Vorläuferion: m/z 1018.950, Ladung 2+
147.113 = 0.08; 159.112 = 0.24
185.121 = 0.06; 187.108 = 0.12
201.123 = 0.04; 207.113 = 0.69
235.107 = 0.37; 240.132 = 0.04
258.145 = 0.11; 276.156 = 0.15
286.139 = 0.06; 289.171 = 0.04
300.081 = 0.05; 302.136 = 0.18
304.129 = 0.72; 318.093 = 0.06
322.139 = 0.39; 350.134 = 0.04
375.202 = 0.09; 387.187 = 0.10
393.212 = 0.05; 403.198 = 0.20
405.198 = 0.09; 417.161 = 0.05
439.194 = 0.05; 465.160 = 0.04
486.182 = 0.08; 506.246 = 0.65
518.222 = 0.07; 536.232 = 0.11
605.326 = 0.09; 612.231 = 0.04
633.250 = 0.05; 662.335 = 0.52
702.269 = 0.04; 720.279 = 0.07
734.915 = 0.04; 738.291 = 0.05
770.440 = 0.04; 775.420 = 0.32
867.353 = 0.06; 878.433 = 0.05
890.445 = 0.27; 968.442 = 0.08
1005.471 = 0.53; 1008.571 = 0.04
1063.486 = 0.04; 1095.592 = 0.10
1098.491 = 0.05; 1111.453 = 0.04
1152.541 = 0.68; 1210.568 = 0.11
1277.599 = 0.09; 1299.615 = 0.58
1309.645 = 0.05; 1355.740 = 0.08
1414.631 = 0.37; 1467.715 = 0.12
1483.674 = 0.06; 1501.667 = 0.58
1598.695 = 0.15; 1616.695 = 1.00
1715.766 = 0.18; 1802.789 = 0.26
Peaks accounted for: y1+ 147.113, internal-SV-CO 159.112, internal-SV 187.108, internal-VT 201.123, a2+ 207.113, b2+ 235.107, y2-H2O+ 258.145, y2+ 276.156, internal-DLG 286.139, internal-DSD-H2O 300.081, internal-SVD 302.136, b3-H2O+ 304.129, internal-DSD 318.093, b3+ 322.139, internal-SDF 350.134, y3-H2O+ 387.187, b4-H2O+ 403.198, y3+ 405.198, internal-VDSD 417.161, internal-DSDF 465.160, y4+ 506.246, b5-H2O+ 518.222, b5+ 536.232, y6+ 662.335, b7-H2O+ 720.279, b7+ 738.291, y7+ 775.420, b8-H2O+ 867.353, y8+ 890.445, y9+ 1005.471, y10+ 1152.541, y11+ 1299.615, y12+ 1414.631, y13+ 1501.667, y14-H2O+ 1598.695, y14+ 1616.695, y15+ 1715.766, y16+ 1802.789
Top hit: SFSVDSDFFDDLGVTEEK - 99%
Mods: none; Explained intensity: 86%; Cleavages seen: 15 of 17; Precursor neutral mass: 2035.885 Da

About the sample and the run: The biological source of the sample is Arabidopsis thaliana. Recorded for this sample: material: cell suspension culture; extract: GSrhino affinity purification, on-bead digest. Digestion enzyme: trypsin. The mass spectrometer was Q Exactive.